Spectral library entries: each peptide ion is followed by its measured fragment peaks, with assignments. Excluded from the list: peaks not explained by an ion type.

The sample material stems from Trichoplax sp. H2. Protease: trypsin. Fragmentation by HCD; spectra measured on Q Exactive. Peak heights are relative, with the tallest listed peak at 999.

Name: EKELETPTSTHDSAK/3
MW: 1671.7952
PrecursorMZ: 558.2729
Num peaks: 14
129.102 999 y1-18
130.086 86 y1-17
147.112 95 y1
240.134 215 b2-18
305.181 63 y3
369.176 58 b3-18
472.223 103 y9(2+)
513.746 54 y10-18(2+)
658.313 90 y6
708.327 67 y13(2+)
728.314 47 y7-17
745.353 91 y7
846.394 52 y8
943.437 182 y9
Match confidence: high, 99%

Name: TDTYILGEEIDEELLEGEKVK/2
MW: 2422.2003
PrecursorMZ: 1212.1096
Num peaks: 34
215.138 211 int(EI-28)
217.081 183 b2
237.122 185 int(TY-28)
243.133 61 int(EI)
246.179 65 y2
265.117 247 int(TY)
300.117 406 b3-18
318.127 460 b3
374.274 181 y3
378.200 202 int(TYI)
380.143 91 int(DTY)
453.195 192 a4
463.179 664 b4-18
481.190 572 b4
493.225 85 int(DTYI)
560.340 375 y5
566.280 255 a5
576.262 368 b5-18
594.274 574 b5
689.366 322 y6
707.356 68 b6
802.461 180 y7
875.417 62 b8-18
893.410 58 b8
1022.456 63 b9
1173.630 234 y10
1203.596 100 precursor-17(2+)
1288.647 327 y11
1401.741 213 y12
1530.771 279 y13
1659.808 185 y14
1699.845 67 y15-17
1716.837 999 y15
1829.931 725 y16
Match confidence: high, 99%

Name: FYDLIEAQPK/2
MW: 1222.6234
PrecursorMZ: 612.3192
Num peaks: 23
86.097 891 imm L/I
101.071 95 imm Q
102.055 79 imm E
120.081 999 imm F
129.102 226 y1-18
130.086 87 y1-17
136.075 754 imm Y
147.112 155 y1
201.123 100 int(DL-28)
215.137 64 int(IE-28)
229.118 36 int(DL)
243.134 31 int(IE)
244.164 250 y2
283.144 474 a2
311.138 127 b2
314.172 86 int(IEA)
354.213 32 y3-18
426.164 188 b3
443.258 90 y4
572.305 121 y5
685.380 96 y6
798.461 38 y7
913.503 146 y8
Match confidence: high, 99%